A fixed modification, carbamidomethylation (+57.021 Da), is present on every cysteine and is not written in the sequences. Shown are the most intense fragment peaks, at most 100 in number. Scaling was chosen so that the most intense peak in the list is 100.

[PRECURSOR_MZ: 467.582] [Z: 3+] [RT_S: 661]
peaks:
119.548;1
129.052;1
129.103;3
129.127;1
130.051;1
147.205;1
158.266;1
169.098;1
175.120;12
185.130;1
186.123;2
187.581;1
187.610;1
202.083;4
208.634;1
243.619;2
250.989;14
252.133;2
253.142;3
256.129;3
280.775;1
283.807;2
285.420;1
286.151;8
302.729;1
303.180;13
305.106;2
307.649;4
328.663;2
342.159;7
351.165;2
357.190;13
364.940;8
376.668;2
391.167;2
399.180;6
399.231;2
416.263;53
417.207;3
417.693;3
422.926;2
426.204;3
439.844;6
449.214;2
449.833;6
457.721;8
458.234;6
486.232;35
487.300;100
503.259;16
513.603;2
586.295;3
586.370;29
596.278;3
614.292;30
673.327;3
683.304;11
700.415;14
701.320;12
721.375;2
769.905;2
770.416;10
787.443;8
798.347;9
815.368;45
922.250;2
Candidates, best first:
1. REAEQSNVALQR | confident, 99%
Theoretical neutral mass: 1399.7168 Da
Share of listed intensity explained: 81%
Bond coverage: 10 of 11
From protein: Tuftelin (TUFT1, Q9NNX1)
Location: 206-217
Protein's organism: Homo sapiens
Neutral mass: 1399.724 Da
Residues the ladder does not order: R1-E2
Fragment assignments: y4 (487.30) | y3 (416.26) | b7 (815.37) | b4 (486.23) | b5 (614.29) | y5 (586.37) | y6 (700.42) | b3 (357.19) | y2 (303.18) | b6 (701.32) | y1 (175.12) | b6-H2O (683.30) | y7-NH3 (770.42) | b7-NH3 (798.35) | b2 (286.15) | y7 (787.44) | b8 2+ (457.72) | b6-H2O 2+ (342.16) | a4 (458.23) | b7-H2O 2+ (399.18) | internal-SN (202.08) | b5 2+ (307.65) | a6 (673.33) | b5-H2O (596.28) | a5 (586.30) | b8-NH3 2+ (449.21) | b6 2+ (351.17) | b4 2+ (243.62) | y3-NH3 (399.23) | y3 2+ (208.63) | internal-AL (185.13)

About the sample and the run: The sample was obtained from Homo sapiens. The fragments were produced by HCD.